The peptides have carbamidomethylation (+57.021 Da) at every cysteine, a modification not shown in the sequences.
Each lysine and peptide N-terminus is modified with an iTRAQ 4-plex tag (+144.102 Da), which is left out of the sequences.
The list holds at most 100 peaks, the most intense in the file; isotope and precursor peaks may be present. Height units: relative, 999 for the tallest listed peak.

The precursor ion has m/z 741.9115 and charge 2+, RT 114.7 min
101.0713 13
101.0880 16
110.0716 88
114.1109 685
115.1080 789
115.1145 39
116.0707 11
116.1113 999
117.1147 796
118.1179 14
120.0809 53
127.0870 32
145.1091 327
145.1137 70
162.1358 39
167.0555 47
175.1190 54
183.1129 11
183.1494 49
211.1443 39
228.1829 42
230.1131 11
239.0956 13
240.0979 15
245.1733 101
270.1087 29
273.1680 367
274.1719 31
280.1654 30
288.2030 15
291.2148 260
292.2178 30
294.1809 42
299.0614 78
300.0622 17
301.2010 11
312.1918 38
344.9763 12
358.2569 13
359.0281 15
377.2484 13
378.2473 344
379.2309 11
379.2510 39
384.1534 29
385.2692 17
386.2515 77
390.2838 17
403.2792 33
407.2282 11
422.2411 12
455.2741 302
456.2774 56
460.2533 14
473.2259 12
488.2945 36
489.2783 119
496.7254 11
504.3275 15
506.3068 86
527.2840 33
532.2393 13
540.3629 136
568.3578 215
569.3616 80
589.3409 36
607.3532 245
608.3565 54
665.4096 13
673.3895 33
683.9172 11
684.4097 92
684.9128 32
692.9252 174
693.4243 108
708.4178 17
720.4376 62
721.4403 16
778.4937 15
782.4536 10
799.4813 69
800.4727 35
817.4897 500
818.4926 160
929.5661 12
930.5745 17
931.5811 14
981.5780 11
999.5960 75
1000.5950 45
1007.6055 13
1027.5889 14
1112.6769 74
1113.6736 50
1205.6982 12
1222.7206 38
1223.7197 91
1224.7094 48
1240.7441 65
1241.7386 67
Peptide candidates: {"QLS[Phospho]LPLTQSK": "99%"}
Mods: phosphorylation on S3
Formula: C57[13C]6H112N15[15N]2O21P
Theoretical neutral mass: 1481.8098 Da
Intensity explained: 83%
Bonds covered: 9 of 9
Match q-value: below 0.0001
Neutral mass: 1481.808 Da
Stretches of unproven order: none
Identified fragments: 116.11: tag reporter | 117.11: tag reporter | 115.11: tag reporter | 114.11: tag reporter | 817.49: y6 | 273.17: b1 | 378.25: y2 | 145.11: whole tag | 455.27: b3-98 | 291.21: y1 | 607.35: y4 | 568.36: b4-98 | 692.93: p-98^2 | 818.49: y6 M+1 | 489.28: y3-17 | 693.42: p-98^2 M+1 | 245.17: a1 | 506.31: y3 | 569.36: b4-98 M+1 | 386.25: b2 | 999.60: y8-98 | 1112.68: y9-98 | 799.48: y6-18 | 720.44: y5 | 456.28: b3-98 M+1 | 608.36: y4 M+1 | 1113.67: y9-98 M+1 | 183.15: internal-LP-28 | 1000.60: y8-98 M+1 | 294.18: internal-PLT-18 | 115.11: tag reporter | 379.25: y2 M+1 | 211.14: internal-LP | 312.19: internal-PLT | 589.34: y4-18 | 488.29: y3-18 | 527.28: internal-PLTQS | 274.17: b1 M+1 | 292.22: y1 M+1 | 930.57: y7 | 721.44: y5 M+1 | 778.49: b6-98 | 118.12: tag reporter M+1 | 931.58: y7 M+1 | 1007.61: b8-98 | 101.07: Imm-Q | 665.41: b5-98 | 358.26: a2 | 230.11: internal-TQ

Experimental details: Source organism: Mus musculus. The sample: material: primary astrocytes; extract: singly phosphorylated peptides; fraction: 2. The proteins were cleaved with trypsin. Recorded on Q Exactive.